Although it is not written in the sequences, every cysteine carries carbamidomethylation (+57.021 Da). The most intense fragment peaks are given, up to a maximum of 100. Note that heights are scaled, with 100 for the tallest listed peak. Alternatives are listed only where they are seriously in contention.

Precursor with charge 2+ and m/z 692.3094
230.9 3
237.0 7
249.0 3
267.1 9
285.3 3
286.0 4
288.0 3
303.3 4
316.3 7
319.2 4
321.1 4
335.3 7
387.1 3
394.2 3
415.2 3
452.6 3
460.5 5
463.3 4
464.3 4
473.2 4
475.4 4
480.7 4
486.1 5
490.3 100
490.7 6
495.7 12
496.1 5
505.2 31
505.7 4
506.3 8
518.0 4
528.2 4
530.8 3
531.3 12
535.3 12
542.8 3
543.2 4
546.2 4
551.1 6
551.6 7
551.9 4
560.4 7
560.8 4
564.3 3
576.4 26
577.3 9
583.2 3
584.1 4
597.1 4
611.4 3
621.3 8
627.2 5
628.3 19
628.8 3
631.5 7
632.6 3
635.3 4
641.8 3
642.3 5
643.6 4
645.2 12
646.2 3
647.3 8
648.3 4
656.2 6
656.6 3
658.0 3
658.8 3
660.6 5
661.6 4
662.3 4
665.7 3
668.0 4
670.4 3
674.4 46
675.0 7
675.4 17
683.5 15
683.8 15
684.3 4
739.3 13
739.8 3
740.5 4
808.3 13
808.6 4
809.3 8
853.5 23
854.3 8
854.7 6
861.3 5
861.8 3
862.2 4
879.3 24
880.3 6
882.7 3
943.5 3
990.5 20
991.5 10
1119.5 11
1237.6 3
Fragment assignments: {"y3": 321.1, "y5": 505.2, "y6": 576.4, "y7": 739.3, "y8": 853.5, "y9": 990.5, "y9^2": 495.7, "y10": 1119.5, "b3": 394.2, "b4": 531.3, "b5": 645.2, "b6": 808.3, "b7": 879.3, "b11": 1237.6, "b5-H2O": 627.2, "b5-NH3": 628.3, "b7-H2O": 861.3, "a2": 237.0, "p-H2O^2": 683.5, "y6 isotope": 577.3, "b5 isotope": 646.2, "y8 isotope": 854.3, "b7 isotope": 880.3, "y9 isotope": 991.5}
Putative IDs:
  TYEHNYAPSSSK (99%)
Mass error: -4.3 ppm
Share of listed intensity explained: 37%
From protein: Uncharacterized protein (AB1Y20_011073, A0AB34IPF2)
Residues: 2009-2020
Precursor neutral mass: 1382.604 Da
Stretches of unproven order: T1-Y2, P8-S9

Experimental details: Sample: Prymnesium parvum. Sample details: strain: 12B1; material: lyophilized cell pellet; extract: tryptic peptides (urea/SDS lysate). Proteins were digested with trypsin. Fragmentation: CID; instrument: Orbitrap Fusion. Low-resolution MS/MS; allow 0.5 m/z on fragment masses.